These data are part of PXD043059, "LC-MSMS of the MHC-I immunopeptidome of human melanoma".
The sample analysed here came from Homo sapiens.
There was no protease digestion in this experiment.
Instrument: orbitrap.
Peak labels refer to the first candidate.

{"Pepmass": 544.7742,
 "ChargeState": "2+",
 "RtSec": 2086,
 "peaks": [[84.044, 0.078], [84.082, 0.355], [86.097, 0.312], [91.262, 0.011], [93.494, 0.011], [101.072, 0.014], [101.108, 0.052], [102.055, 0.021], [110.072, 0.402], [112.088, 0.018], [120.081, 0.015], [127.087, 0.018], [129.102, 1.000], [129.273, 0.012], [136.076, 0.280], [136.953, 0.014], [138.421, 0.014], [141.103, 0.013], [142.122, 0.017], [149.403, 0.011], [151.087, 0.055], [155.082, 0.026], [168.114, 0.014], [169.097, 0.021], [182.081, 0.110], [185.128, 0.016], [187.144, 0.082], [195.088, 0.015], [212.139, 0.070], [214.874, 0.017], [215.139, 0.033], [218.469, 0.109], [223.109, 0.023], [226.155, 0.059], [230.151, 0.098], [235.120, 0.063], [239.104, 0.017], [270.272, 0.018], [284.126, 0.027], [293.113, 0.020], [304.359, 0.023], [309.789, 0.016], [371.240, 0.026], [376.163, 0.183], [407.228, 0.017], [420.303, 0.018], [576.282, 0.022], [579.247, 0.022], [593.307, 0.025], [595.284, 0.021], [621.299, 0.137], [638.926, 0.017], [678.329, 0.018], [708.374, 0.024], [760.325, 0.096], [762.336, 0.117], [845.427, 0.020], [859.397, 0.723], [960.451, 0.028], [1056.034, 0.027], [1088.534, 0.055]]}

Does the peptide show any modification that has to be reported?
No modification to report.

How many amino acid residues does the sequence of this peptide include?
A total of 10 residues.

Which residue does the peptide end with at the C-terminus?
The residue is tyrosine (Y).

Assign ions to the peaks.
- y1 +Y, 182.08
- y2 +G, 239.10
- y3 +H, 376.16
- y5 +SL, 576.28
- y7 +GE, 762.34
- y8 +P, 859.40
- y9 +T, 960.45
- b2 +KT, 230.15
- b2-H2O, 212.14
- a1, 101.11
- parent, 1088.53
- PG-CO internal, 127.09
- PG internal, 155.08
- HG internal, 195.09
- PGE internal, 284.13
- PGESLH internal, 621.30
- immonium E-H2O, 84.04
- immonium K-NH3, 84.08
- immonium L/I, 86.10
- immonium E, 102.06
- immonium H, 110.07
- immonium Y, 136.08

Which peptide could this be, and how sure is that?
KTPGESLHGY, probability 0.99

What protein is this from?
Transmembrane protein 214 (TMEM214, Q6NUQ4), residues 210 to 219.

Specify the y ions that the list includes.
y1, y2, y3, y5, y7, y8 and y9.

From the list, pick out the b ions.
b2.